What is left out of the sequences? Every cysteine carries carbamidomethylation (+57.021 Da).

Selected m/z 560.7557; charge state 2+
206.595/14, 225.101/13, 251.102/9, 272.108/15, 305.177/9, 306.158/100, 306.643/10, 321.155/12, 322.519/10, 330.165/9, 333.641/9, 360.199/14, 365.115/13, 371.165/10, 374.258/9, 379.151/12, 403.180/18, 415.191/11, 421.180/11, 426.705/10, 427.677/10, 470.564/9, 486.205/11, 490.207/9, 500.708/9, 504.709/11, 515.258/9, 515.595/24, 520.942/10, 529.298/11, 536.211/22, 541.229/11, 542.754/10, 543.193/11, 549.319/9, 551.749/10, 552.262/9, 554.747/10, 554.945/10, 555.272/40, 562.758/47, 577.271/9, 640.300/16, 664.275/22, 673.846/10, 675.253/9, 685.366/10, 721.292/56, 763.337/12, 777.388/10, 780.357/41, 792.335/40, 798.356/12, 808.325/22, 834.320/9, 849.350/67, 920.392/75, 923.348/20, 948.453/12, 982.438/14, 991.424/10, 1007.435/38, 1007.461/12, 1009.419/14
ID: ISAGAGQDDMR - 0.99
Molecular formula: C43H73N15O18S; Precursor error: -0.9 ppm; Intensity explained: 40%; Source protein: Outer membrane protein assembly factor BamA (bamA, Q57CY5); Protein positions: 473-483; Species: Brucella abortus
Peak identities:
206.595/14 "?", 225.101/13 "?", 251.102/9 "?", 272.108/15 "?", 305.177/9 "?", 306.158/100 "y2", 306.643/10 "?", 321.155/12 "?", 322.519/10 "?", 330.165/9 "?", 333.641/9 "?", 360.199/14 "?", 365.115/13 "?", 371.165/10 "?", 374.258/9 "?", 379.151/12 "?", 403.180/18 "y3-H2O", 415.191/11 "?", 421.180/11 "y3", 426.705/10 "?", 427.677/10 "?", 470.564/9 "?", 486.205/11 "?", 490.207/9 "?", 500.708/9 "?", 504.709/11 "?", 515.258/9 "?", 515.595/24 "?", 520.942/10 "?", 529.298/11 "?", 536.211/22 "y4", 541.229/11 "?", 542.754/10 "?", 543.193/11 "?", 549.319/9 "?", 551.749/10 "precursor-H2O^2+", 552.262/9 "?", 554.747/10 "?", 554.945/10 "?", 555.272/40 "?", 562.758/47 "?", 577.271/9 "?", 640.300/16 "?", 664.275/22 "y5", 673.846/10 "?", 675.253/9 "?", 685.366/10 "?", 721.292/56 "y6", 763.337/12 "?", 777.388/10 "?", 780.357/41 "?", 792.335/40 "y7", 798.356/12 "?", 808.325/22 "?", 834.320/9 "?", 849.350/67 "y8", 920.392/75 "y9", 923.348/20 "?", 948.453/12 "?", 982.438/14 "?", 991.424/10 "?", 1007.435/38 "y10", 1007.461/12 "?", 1009.419/14 "?"

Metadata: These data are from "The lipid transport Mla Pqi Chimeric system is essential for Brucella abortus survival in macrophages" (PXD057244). organism=Brucella abortus. Sample conditions: material: cell lysate; extract: Strep-tag affinity pull-down of MpcA (MagStrep XT beads). Proteolytic enzyme: trypsin. Instrument for these spectra: timsTOF Pro.